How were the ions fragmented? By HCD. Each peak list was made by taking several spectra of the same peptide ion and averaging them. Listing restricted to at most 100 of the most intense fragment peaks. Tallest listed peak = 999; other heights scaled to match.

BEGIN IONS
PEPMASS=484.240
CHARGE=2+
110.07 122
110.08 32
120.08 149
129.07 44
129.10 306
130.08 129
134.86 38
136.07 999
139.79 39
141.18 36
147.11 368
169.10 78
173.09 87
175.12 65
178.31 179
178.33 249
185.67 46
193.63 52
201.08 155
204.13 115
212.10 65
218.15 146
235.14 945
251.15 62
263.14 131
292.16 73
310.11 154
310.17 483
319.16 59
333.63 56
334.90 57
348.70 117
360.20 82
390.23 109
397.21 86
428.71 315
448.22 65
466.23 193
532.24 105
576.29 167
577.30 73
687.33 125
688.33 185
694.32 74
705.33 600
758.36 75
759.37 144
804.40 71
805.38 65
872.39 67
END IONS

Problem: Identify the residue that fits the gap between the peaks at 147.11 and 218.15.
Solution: Gap: 71.04 | Match: alanine (A) | Residue mass: 71.04

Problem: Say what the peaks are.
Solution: 136.07 (Imm-Y) | 235.14 (a(2)) | 705.33 (y(7)) | 147.11 (y(1)) | 129.10 (y(1)-18) | 576.29 (y(6)) | 218.15 (y(2)) | 263.14 (b(2)) | 130.08 (y(1)-17) | 687.33 (y(7)-18) | 390.23 (y(4)) | 173.09 (internal TA) | 577.30 (y(6) M+1) | 804.40 (y(8))

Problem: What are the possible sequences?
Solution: YVEGETAAK - confident

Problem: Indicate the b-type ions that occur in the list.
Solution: b2.

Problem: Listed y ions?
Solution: y1, y2, y4, y6, y7 and y8.

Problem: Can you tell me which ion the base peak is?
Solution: Ion Imm-Y is the peak at m/z 136.07: the immonium ion of tyrosine.

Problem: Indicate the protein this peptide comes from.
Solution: Bifunctional aldehyde-alcohol dehydrogenase AdhE (adhE, P0A9Q7), residues 867 to 875.